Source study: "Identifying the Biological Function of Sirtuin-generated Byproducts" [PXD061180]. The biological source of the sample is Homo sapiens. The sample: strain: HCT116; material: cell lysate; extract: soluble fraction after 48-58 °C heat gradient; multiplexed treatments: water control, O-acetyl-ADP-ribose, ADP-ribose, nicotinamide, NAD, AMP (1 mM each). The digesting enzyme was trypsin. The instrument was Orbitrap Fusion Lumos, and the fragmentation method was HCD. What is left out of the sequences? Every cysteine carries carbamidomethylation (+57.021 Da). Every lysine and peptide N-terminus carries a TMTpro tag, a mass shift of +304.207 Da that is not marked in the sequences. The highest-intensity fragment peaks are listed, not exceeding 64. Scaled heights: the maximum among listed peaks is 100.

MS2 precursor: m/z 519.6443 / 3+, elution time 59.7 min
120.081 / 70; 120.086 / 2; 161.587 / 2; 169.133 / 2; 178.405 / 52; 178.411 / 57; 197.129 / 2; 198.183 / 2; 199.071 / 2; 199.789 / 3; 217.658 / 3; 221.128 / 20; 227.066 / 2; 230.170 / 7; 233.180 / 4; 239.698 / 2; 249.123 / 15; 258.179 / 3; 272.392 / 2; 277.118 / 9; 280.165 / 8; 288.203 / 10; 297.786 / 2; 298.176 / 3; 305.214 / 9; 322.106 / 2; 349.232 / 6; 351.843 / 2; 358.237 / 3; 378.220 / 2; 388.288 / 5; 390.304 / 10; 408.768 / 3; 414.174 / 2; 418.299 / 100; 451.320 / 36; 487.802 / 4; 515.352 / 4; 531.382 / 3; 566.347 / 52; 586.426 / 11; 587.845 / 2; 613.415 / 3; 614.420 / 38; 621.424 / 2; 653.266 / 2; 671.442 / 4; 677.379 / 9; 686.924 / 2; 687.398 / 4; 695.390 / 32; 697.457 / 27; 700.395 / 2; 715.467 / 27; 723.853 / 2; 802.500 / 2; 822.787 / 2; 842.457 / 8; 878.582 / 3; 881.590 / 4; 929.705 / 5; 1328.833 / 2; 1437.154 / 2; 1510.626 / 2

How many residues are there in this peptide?
8 residues long.

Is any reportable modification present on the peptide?
Modifications to report: none.

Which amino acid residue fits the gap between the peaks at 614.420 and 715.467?
The peaks are 101.047 apart, matching threonine (T) with residue mass 101.048.

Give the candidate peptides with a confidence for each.
LPVTFEDK
Reliability: 99%
Not ruled out: none in contention

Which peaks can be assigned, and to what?
mz,ion
120.08,F immonium
169.13,internal PV-CO
197.13,internal PV
221.13,internal TF-CO
249.12,internal TF
277.12,internal FE
280.17,internal PVT-H2O
298.18,internal PVT
305.21,whole tag
390.30,a1
418.30,b1
451.32,y1
515.35,b2
566.35,y2
586.43,a3
614.42,b3
677.38,y3-H2O
695.39,y3
697.46,b4-H2O
715.47,b4
842.46,y4